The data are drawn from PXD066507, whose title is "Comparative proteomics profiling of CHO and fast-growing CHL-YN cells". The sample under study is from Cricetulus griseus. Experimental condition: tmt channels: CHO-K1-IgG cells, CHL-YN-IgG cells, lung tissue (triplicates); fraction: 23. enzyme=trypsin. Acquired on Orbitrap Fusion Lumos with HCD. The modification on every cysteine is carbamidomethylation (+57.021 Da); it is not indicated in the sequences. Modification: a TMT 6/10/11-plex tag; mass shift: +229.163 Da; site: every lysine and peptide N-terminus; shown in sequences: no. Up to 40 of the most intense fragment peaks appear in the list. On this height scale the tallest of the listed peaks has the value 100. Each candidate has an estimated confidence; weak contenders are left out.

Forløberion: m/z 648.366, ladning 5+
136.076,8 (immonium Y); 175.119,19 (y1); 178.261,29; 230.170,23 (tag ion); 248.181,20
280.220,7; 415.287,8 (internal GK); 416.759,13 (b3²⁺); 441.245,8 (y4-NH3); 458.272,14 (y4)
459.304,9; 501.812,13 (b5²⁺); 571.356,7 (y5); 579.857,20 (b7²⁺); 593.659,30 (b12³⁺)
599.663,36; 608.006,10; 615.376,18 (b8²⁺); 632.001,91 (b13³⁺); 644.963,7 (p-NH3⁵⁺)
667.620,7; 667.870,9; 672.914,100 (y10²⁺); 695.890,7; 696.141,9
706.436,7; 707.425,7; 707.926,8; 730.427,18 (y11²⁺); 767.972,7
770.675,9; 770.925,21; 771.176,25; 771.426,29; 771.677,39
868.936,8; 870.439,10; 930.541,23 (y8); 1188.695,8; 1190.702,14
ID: KMNLGVGAYRDDN[Deamidated]GKPYVLPSVR
Probability: 85%
Runners-up: other, probability 15%
PTMs: deamidation on N13
Elemental formula: C136[13C]12H240N35[15N]3O40S
Share of listed intensity explained: 56%
Cleavages seen: 10 of 22
Observed mass: 3236.794 Da
Order taken from the database: K1-N3, L4-G5, V6-G7, Y9-D12, G14-K15, P16-V18, P20-V22